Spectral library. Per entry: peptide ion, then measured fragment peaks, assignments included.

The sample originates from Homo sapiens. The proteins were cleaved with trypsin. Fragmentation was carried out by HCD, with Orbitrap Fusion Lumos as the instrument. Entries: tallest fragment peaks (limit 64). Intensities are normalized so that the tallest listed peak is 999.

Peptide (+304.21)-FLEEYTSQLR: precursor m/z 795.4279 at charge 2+
136.08	78	imm(Y)
158.09	34	y1-NH3
175.12	171	y1
230.17	131	?
271.18	51	y2-NH3
288.20	34	y2
305.21	107	tag ion
397.21	44	?
424.29	88	a1
451.32	186	?
452.28	231	b1
459.75	34	?
465.24	66	?
503.29	35	y4
544.28	61	?
553.79	32	?
554.30	36	?
565.37	94	b2
567.31	81	?
578.33	160	?
579.38	87	?
604.34	42	y5
666.38	69	?
694.41	185	b3
746.42	70	?
767.41	181	y6
773.41	74	?
786.42	136	p-H2O++
823.45	266	b4
860.50	39	?
896.45	172	y7
975.53	31	?
986.51	152	b5
1025.49	152	y8
1044.55	36	?
1045.55	43	?
1060.56	32	?
1063.57	36	?
1087.56	82	b6
1105.58	52	?
1106.58	113	?
1138.57	277	y9
1174.59	36	b7
1199.64	42	?
1207.63	33	?
1284.64	34	b8-H2O
1285.64	107	?
1302.65	57	b8
1357.67	47	?
1360.68	150	?
1411.69	68	?
1414.70	62	?
1415.71	87	?
1416.71	89	?
1417.70	115	?
1428.71	484	?
1429.71	632	?
1431.72	350	?
1432.72	645	?
1433.72	663	?
1434.73	999	?
1459.71	47	?
1461.72	46	?
1462.72	54	?
Reliability: 99%

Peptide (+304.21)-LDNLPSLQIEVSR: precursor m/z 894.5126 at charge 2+
110.07	126	?
158.09	109	y1-NH3
175.12	520	y1
230.17	303	?
243.13	90	?
271.18	115	?
288.20	556	?
293.11	85	?
305.21	229	tag ion
314.17	96	?
361.22	174	y3
364.15	280	?
390.30	128	a1
418.30	299	b1
426.23	120	int PSLQ
434.26	220	?
451.32	274	?
524.30	94	?
533.32	474	b2
579.82	300	?
601.37	324	?
602.37	605	?
606.28	95	?
607.28	119	?
647.37	331	b3
658.39	300	?
689.41	104	?
692.37	205	?
717.45	100	?
731.40	87	y6
731.90	388	?
732.46	169	a4
735.33	120	?
741.91	192	?
748.47	148	?
760.45	525	b4
781.43	133	?
815.44	183	?
830.53	140	?
876.46	122	?
877.45	298	?
885.51	163	p-H2O++
886.00	277	p-NH3++
943.61	115	?
1028.57	944	y9
1052.53	136	?
1124.57	84	?
1141.65	174	y10
1158.62	88	?
1238.67	89	y11-NH3
1255.70	999	y11
1261.19	87	?
1370.72	392	y12
1483.81	105	?
1558.85	184	?
1610.85	96	?
1612.86	83	?
1613.87	90	?
1614.87	122	?
1615.87	157	?
1626.88	294	?
1627.88	395	?
1630.89	584	?
1632.89	760	?
Reliability: 99%

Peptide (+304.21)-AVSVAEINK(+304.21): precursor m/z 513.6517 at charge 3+
120.08	53	?
194.65	25	?
197.13	40	?
201.09	142	int AE
215.14	41	?
228.13	25	int IN
230.17	48	?
272.67	35	?
283.18	24	y2++
303.20	25	?
305.21	102	tag ion
317.22	22	?
322.21	177	?
331.21	102	y3-NH3++
339.73	21	y3++
366.73	125	?
376.25	83	b1
388.29	125	?
404.28	78	?
433.27	22	?
450.32	21	?
451.32	491	y1
461.30	41	?
475.32	131	b2
507.27	38	?
508.34	20	?
517.37	34	?
522.36	28	?
532.34	32	?
538.35	22	?
544.34	251	b3-H2O
546.36	46	?
548.34	131	y2-NH3
548.37	24	?
562.35	449	b3
565.36	999	y2
576.33	77	?
579.38	49	?
604.40	23	?
605.39	31	?
633.42	59	a4
635.33	26	?
636.33	27	?
643.41	108	b4-H2O
659.44	45	?
661.38	61	?
661.42	546	b4
678.45	209	y3
679.36	23	?
689.42	19	?
690.41	20	?
708.42	35	?
709.35	26	?
718.44	125	?
732.46	430	b5
764.39	27	?
789.48	38	y4-H2O
790.47	20	y4-NH3
792.44	23	?
807.49	77	y4
833.50	50	a6
860.50	30	?
861.50	761	b6
878.53	24	y5
Reliability: 99%